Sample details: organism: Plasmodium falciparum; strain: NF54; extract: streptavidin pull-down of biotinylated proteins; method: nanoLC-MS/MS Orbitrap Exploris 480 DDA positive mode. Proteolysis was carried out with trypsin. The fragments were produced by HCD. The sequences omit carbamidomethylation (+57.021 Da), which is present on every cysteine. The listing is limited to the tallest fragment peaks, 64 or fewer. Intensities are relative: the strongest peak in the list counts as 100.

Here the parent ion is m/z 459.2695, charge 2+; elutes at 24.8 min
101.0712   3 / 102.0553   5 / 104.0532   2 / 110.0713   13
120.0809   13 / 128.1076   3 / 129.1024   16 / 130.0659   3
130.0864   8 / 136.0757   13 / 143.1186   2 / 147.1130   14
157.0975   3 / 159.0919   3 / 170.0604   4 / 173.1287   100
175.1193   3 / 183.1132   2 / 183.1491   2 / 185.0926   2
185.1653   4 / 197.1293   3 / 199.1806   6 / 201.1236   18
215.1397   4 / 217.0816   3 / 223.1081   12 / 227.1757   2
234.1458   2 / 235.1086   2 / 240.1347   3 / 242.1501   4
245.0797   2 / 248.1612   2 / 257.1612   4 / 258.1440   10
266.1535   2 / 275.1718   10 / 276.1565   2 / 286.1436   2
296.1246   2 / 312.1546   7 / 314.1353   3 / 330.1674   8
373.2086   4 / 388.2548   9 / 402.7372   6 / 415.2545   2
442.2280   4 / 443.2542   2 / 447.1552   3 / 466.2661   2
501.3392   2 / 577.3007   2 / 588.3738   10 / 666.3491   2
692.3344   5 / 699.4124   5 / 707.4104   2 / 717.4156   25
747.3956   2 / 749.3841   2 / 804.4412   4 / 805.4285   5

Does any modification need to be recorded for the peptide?
Nope.

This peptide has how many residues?
8 amino acid residues.

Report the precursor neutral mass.
Mass (neutral) 916.524 Da, computed as (m/z − 1.00728) × 2.

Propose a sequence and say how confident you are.
SIESIIQK
Probability: 99%
Lower-ranked matches: none found

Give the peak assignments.
101.0712 (imm. Q) | 102.0553 (imm. E) | 129.1024 (y(1)-H2O) | 130.0864 (y(1)-NH3) | 147.1130 (y(1)) | 173.1287 (a(2)) | 183.1132 (b(2)-H2O) | 199.1806 (int(II-CO)) | 201.1236 (b(2)) | 217.0816 (int(ES)) | 227.1757 (int(II)) | 242.1501 (int(IQ)) | 257.1612 (y(2)-H2O) | 258.1440 (y(2)-NH3) | 275.1718 (y(2)) | 312.1546 (b(3)-H2O) | 330.1674 (b(3)) | 388.2548 (y(3)) | 443.2542 (int(IESI)) | 501.3392 (y(4)) | 588.3738 (y(5)) | 717.4156 (y(6))

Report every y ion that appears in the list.
y1, y2, y3, y4, y5 and y6.

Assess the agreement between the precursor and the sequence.
The calculated m/z is 459.2687, so the error is +1.6 ppm.